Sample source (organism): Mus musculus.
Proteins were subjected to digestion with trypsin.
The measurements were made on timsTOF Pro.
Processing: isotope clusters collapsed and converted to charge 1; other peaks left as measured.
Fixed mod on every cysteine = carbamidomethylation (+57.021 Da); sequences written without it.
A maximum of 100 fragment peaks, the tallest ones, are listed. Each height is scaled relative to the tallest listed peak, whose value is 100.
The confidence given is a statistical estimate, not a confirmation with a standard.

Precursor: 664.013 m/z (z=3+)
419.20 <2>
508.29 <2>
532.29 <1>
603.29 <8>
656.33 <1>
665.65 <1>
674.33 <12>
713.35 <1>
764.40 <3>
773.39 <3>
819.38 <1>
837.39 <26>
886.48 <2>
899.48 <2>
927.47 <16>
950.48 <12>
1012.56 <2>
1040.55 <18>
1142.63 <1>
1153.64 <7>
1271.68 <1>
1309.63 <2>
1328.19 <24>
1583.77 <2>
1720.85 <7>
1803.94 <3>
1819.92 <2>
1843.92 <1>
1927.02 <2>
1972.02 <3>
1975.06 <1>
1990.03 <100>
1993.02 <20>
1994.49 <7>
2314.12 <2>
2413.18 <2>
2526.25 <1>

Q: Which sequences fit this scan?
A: GLVHTQAGYLLYAAM(ox)THK 99%

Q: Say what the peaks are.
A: 419.20 y7²⁺, 508.29 b5, 532.29 y9²⁺, 603.29 y5, 674.33 y6, 764.40 b8, 773.39 y7-CH4SO, 819.38 y7-H2O, 837.39 y7, 886.48 y8-CH4SO, 899.48 a9, 927.47 b9, 950.48 y8, 1012.56 a10, 1040.55 b10, 1153.64 b11, 1720.85 y15, 1819.92 y16, 1843.92 b17, 1990.03 prec

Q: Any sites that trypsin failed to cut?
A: No missed sites.

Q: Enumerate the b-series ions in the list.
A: b5, b8, b9, b10, b11 and b17.

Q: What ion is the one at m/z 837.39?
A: m/z 837.39, ion y7, the last 7 residues (YAAMTHK), charge 1+.